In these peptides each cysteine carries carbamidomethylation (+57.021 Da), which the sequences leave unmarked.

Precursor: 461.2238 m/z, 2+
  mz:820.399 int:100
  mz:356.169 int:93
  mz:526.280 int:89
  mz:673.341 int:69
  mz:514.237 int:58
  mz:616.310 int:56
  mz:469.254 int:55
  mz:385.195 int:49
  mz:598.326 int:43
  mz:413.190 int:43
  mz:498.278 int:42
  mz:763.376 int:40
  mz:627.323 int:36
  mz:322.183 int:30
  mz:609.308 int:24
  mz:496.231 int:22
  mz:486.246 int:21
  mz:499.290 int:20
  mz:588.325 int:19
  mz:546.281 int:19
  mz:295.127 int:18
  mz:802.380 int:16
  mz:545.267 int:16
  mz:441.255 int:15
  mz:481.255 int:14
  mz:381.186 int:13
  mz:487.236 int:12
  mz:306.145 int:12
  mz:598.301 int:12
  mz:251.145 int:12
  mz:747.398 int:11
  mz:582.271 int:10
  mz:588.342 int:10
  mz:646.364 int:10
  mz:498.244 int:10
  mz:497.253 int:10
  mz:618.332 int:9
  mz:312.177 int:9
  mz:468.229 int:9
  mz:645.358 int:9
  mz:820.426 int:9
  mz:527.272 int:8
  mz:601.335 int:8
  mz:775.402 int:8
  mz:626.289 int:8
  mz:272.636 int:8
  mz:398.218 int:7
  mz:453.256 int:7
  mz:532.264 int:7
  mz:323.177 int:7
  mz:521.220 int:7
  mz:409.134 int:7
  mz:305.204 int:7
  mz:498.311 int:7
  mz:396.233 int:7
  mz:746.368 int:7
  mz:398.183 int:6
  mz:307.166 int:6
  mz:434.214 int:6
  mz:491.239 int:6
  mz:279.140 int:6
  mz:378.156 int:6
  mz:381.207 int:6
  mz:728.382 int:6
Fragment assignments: y2 = 295.13, b3 = 306.15, FAH internal = 356.17, HLF internal = 398.22, GFAH internal = 413.19, FAHL internal = 469.25, a5 = 486.25, b5-H2O = 496.23, b5 = 514.24, y4 = 545.27, y5-H2O = 598.30, b6-H2O = 609.31, y5 = 616.31, b6 = 627.32, y6 = 763.38, y7-H2O = 802.38, y7 = 820.40
Assignment: TGFAHLFE
Probability: 0.99
Runners-up: none found
Mods: none | Chemical formula: C44H60N10O12 | Calculated mass: 920.4392 Da | Share of listed intensity explained: 47% | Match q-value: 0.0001 | Source protein: M16 family peptidase (CCNA_02661, A0A0H3CB39) | Species: Caulobacter vibrioides | Neutral mass: 920.433 Da | Cleavage: one end was not made by the enzyme | Order taken from the database: F7-E8

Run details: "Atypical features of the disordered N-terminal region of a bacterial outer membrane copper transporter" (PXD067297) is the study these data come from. Sample organism: Caulobacter vibrioides NA1000. Sample conditions: strain: NA1000; medium: PYE. The digesting enzyme was trypsin. Analysis was carried out on timsTOF Pro.